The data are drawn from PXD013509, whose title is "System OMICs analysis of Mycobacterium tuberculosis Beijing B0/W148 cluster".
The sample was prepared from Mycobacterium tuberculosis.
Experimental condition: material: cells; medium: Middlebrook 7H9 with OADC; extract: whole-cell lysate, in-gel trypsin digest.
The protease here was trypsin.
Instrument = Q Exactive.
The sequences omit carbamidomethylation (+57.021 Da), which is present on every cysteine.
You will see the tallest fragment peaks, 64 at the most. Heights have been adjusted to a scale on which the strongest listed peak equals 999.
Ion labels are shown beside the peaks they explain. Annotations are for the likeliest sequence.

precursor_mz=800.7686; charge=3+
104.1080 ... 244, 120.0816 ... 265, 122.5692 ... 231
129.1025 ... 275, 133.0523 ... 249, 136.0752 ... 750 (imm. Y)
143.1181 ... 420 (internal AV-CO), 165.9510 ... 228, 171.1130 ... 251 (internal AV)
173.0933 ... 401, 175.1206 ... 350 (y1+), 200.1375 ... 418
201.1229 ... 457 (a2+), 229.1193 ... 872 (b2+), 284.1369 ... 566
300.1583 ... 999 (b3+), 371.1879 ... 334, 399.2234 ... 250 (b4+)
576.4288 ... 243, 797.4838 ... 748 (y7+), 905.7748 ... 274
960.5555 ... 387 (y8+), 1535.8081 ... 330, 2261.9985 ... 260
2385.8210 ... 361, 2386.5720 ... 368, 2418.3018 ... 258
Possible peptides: {"VEAVAPWLTTDSAVYPAIVNKR": "probable"}
Theoretical neutral mass: 2399.2849 Da
Precursor mass error: -0.4 ppm
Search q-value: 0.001
Protein match: UPF0182 protein Rv3193c (Rv3193c, P9WFL3)
Location: 577-598
Measured neutral mass: 2399.284 Da
Residues whose order the peaks leave open: V1-E2, A5-V14, P16-K21